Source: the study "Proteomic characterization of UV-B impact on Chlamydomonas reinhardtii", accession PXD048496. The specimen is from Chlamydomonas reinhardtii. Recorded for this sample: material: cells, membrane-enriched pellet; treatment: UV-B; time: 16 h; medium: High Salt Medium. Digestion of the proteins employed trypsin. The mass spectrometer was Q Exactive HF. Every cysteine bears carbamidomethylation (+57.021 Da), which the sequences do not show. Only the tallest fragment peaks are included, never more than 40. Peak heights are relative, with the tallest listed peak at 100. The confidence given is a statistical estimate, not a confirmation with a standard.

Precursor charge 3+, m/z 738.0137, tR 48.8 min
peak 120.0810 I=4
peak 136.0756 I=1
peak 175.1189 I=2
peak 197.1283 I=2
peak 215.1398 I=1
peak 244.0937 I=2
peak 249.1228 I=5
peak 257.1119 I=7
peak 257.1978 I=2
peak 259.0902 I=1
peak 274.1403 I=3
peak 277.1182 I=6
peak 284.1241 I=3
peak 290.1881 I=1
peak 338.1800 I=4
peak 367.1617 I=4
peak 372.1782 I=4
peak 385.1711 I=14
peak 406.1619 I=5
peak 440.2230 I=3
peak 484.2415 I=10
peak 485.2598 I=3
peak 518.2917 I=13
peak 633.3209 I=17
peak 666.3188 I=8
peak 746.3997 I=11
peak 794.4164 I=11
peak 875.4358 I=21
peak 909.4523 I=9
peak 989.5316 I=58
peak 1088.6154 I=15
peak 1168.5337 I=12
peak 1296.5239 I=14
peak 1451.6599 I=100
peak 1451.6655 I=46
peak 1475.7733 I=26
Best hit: FEELEIPADMQDKAQEYR
ID confidence: 99%
Could also be: n/a
Modifications: none; Calculated monoisotopic mass: 2211.0154 Da; Precursor error: +1.7 ppm; Share of listed intensity explained: 39%; Backbone bonds with an ion: 9 of 17; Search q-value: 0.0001; Protein match: Elongation factor G, chloroplastic (CHLRE_02g076250v5, A0A2K3E076); Protein positions: 273-290; Taxon: Chlamydomonas reinhardtii
Fragment ions: y1 at 175.12; y2 at 338.18; y5 at 666.32; y6 at 794.42; y7 at 909.45; y9 at 1168.53; y12 at 1451.66; b2 at 277.12; b3 at 406.16; a2 at 249.12; PAD internal at 284.12; EEL internal at 372.18; ELEI internal at 485.26; imm F at 120.08; imm Y at 136.08